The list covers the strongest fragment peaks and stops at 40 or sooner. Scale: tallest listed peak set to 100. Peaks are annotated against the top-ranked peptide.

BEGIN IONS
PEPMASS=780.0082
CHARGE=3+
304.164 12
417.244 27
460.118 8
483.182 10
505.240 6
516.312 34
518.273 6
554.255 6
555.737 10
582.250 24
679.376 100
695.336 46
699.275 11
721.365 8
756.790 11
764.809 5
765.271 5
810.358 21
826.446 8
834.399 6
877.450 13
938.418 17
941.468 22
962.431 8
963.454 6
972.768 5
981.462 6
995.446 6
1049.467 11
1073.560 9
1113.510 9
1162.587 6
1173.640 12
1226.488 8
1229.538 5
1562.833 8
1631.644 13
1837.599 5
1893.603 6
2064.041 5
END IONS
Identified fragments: 304.164 [y2], 417.244 [y3], 516.312 [y4], 679.376 [y5], 826.446 [y6], 941.468 [y7], 1113.510 [y9], 483.182 [b4], 582.250 [b5], 695.336 [b6], 810.358 [b7], 938.418 [b8], 995.446 [b9], 555.737 [b10++], 699.275 [b13++], 756.790 [b14++], 554.255 [a5]
Top hit: TDEHVIDQGDDGDN(+0.98)FYVIER
Confidence in the match: confident
Molecular formula: C99H144N26O40
Theoretical neutral mass: 2337.0033 Da
Intensity explained: 69%
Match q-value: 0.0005
From protein: cAMP-dependent protein kinase type II-alpha regulatory subunit (Prkar2a, P12367)
Protein positions: 159-178
Protein's organism: Mus musculus
Neutral mass: 2337.003 Da
Order not fixed by the main ion series: T1-H4, G12-D13, E19-R20

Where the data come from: The sample was prepared from Mus musculus. Cleavage enzyme: trypsin. Instrument of acquisition: timsTOF Pro. Note that fragments of known charge are reported as if singly charged.